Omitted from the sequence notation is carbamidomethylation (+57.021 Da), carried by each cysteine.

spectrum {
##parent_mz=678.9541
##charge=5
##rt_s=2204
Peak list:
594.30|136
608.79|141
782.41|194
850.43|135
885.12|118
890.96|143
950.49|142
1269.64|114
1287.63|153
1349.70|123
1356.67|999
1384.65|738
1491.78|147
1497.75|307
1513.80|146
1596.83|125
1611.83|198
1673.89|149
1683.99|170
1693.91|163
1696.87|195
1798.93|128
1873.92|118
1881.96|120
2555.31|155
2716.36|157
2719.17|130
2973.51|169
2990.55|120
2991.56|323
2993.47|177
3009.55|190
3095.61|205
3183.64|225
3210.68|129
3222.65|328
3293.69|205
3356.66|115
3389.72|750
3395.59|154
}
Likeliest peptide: PAAVVDGHDQVTGHIISTTIGGKNGEPKQTISY
Match probability: 90%
Alternative assignments: none close
Chemical formula: C147H236N42O50
Precursor error: +3.7 ppm
Explained intensity: 30%
Bond coverage: 8 of 32
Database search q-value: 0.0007
Neutral mass: 3389.734 Da
Residues the ladder does not order: A3-I15, S17-T18, I20-E26, P27-T30, I31-Y33
Assignments:
y(14) 1491.78
y(17)(2+) +STT 890.96
y(31) 3222.65
y(31)(2+) 1611.83
y(32) +A 3293.69
b(15) 1497.75
b(18) +IST 1798.93
b(19)(2+) +T 950.49
b(26) 2555.31
b(30) 3009.55
b(19)-H2O 1881.96
b(26)-NH3(2+) 1269.64
b(30)-H2O 2991.56
b(32)-NH3(2+) 1596.83

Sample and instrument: The sample was prepared from Arabidopsis thaliana. Protease: chymotrypsin.